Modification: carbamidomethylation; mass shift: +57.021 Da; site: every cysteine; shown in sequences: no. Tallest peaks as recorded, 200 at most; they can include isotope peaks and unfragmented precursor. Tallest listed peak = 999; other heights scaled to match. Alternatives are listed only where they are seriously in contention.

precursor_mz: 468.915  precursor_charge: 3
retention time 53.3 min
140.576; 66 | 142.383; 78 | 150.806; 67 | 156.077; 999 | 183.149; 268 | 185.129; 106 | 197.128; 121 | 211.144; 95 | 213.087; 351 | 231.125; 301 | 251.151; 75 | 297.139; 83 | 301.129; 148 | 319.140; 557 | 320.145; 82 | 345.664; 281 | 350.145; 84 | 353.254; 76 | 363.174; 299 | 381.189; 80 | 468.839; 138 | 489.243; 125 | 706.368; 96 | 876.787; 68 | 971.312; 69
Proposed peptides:
* DKHPDLPLAVYH (0.90)
Modifications: none; Formula: C65H97N17O18; Monoisotopic mass: 1403.7197 Da; Explained intensity: 70%; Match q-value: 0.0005; Source protein: Delta-aminolevulinic acid dehydratase (ALAD, P13716); Residues: 266-277; Protein's organism: Homo sapiens; Order not shown by the fragments: D1-H3, P4-D5, L6-L8, A9-V10
Annotated peaks: 156.077 y1 | 319.140 y2 | 489.243 y4 | 381.189 b3 | 297.139 b5++ | 301.129 y2-H2O | 363.174 b3-H2O | 183.149 internal-LP-CO | 185.129 internal-LA | 211.144 internal-LP | 213.087 internal-PD | 350.145 internal-HPD | 320.145 y2 M+1

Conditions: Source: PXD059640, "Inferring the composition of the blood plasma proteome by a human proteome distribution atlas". The material is from Homo sapiens. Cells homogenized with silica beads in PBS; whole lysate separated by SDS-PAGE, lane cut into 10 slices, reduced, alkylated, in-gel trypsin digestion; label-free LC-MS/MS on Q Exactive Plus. Enzyme used for proteolysis: trypsin. The spectra were recorded with HCD fragmentation.